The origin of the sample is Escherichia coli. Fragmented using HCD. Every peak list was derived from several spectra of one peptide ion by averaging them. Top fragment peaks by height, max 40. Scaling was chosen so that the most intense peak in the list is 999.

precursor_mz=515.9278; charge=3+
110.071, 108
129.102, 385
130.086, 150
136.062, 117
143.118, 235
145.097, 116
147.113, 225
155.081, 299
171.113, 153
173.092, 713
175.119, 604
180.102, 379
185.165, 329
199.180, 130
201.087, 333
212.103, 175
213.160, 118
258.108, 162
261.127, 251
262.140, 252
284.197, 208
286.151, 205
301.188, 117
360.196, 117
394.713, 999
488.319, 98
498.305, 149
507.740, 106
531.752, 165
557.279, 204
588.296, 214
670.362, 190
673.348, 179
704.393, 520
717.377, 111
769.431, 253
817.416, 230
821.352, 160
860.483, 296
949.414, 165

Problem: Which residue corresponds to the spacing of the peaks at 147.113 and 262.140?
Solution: Peak-to-peak difference 115.027; matches aspartate (D), residue mass 115.027.

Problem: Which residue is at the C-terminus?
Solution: K (lysine).

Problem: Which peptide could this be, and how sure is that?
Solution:
#1 AEGILLQC[+57.0215]QRDDK [near certain, 99%]

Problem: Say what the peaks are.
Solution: y1 147.113; y2 262.140; y6 821.352; y7 949.414; y8(2+) 531.752; y9(2+) 588.296; y11(2+) 673.348; b2 201.087; b3 258.108; y1-H2O 129.102; y1-NH3 130.086; a2 173.092; internal GIL 284.197

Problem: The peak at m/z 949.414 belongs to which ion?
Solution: m/z 949.414 corresponds to y7, i.e. the last 7 residues (QCQRDDK), charge 1+.

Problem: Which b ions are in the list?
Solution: b2 and b3.

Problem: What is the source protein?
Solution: Uncharacterized protein YnjH (ynjH, P76227), residues 64 to 76.

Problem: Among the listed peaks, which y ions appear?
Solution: y1, y2, y6, y7, y8, y9 and y11.